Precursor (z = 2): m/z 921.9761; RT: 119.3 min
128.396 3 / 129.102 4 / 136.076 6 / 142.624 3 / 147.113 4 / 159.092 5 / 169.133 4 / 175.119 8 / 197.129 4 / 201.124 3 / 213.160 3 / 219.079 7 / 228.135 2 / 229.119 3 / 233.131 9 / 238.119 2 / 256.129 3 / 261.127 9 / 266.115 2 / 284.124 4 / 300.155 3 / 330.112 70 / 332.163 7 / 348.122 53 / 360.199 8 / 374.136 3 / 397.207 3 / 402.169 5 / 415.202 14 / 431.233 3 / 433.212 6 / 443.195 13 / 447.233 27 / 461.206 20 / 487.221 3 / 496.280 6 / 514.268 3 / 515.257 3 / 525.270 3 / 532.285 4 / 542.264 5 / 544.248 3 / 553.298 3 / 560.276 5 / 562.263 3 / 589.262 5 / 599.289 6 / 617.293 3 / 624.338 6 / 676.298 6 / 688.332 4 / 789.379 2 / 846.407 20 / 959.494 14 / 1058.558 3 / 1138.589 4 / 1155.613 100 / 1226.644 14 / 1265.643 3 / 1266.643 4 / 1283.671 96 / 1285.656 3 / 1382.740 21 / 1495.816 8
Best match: EAM[+15.9949]LVGAPVIGLNDSGGAR (very strong)
PTMs: oxidation on M3
Chemical formula: C77H131N23O27S
Monoisotopic mass: 1841.9305 Da
Precursor error: +3.9 ppm
Intensity explained: 88%
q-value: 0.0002
Source protein: Propionyl-CoA carboxylase beta chain, mitochondrial (pccb-1, Q20676)
Taxon: Caenorhabditis elegans
Measured neutral mass: 1841.938 Da
Annotation: 169.133 [PV-CO internal], 175.119 [y1], 197.129 [PV internal], 213.160 [LV internal], 219.079 [AM[+15.9949] internal], 228.135 [LN internal], 233.131 [M[+15.9949]L-CO internal], 261.127 [M[+15.9949]L internal], 284.124 [b3-CH4SO], 330.112 [b3-H2O], 332.163 [AM[+15.9949]L internal], 348.122 [b3], 360.199 [y4], 397.207 [b4-CH4SO], 431.233 [AM[+15.9949]LV internal], 433.212 [a4], 443.195 [b4-H2O], 447.233 [y5], 461.206 [b4], 496.280 [b5-CH4SO], 542.264 [b5-H2O], 544.248 [y6-H2O], 553.298 [b6-CH4SO], 560.276 [b5], 562.263 [y6], 599.289 [b6-H2O], 617.293 [b6], 624.338 [b7-CH4SO], 676.298 [y7], 688.332 [b7], 789.379 [y8], 846.407 [y9], 959.494 [y10], 1058.558 [y11], 1138.589 [y12-NH3], 1155.613 [y12], 1226.644 [y13], 1265.643 [y14-H2O], 1266.643 [y14-NH3], 1283.671 [y14], 1382.740 [y15], 1495.816 [y16]

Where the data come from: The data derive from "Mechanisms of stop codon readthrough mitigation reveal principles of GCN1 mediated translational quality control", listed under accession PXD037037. The study's record names Caenorhabditis elegans and Homo sapiens. The enzyme used for digestion was trypsin. The instrument was Q Exactive HF, and the fragmentation method was HCD.